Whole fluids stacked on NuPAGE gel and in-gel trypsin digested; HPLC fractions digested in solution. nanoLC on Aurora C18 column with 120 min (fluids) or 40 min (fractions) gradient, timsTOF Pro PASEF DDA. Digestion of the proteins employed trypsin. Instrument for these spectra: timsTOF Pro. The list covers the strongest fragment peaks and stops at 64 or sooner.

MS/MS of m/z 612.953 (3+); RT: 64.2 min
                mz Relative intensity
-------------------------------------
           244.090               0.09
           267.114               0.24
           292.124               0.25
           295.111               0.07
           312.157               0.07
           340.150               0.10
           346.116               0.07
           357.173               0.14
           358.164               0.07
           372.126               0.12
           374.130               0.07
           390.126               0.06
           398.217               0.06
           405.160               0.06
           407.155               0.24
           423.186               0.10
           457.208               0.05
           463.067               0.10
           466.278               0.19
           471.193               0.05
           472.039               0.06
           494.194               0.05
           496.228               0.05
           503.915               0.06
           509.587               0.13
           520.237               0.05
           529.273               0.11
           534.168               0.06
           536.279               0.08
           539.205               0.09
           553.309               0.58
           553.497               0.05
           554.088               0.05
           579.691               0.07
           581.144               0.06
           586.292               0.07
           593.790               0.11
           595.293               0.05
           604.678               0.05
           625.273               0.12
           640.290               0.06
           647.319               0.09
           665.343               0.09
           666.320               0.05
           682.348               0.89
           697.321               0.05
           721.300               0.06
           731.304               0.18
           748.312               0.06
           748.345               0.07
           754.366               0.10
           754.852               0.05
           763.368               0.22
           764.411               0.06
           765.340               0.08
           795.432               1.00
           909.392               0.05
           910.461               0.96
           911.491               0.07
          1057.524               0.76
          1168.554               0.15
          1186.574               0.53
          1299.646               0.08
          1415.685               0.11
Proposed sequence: MYQDIEFDLESYKR (99%)
PTMs: none | Theoretical neutral mass: 1835.8400 Da | Order not shown by the fragments: M1-Y2, Q3-D4, Y12-R14
Assigned peaks: 244.09 internal QD, 267.11 a2, 295.11 b2, 398.22 y6(2+), 405.16 b3-H2O, 407.16 internal YQD, 466.28 y3, 520.24 internal YQDI, 529.27 y8(2+), 536.28 y4-NH3, 553.31 y4, 593.79 y9(2+), 682.35 y5, 763.37 y12-NH3(2+), 795.43 y6, 909.39 b7-H2O, 910.46 y7, 1057.52 y8, 1168.55 y9-H2O, 1186.57 y9, 1299.65 y10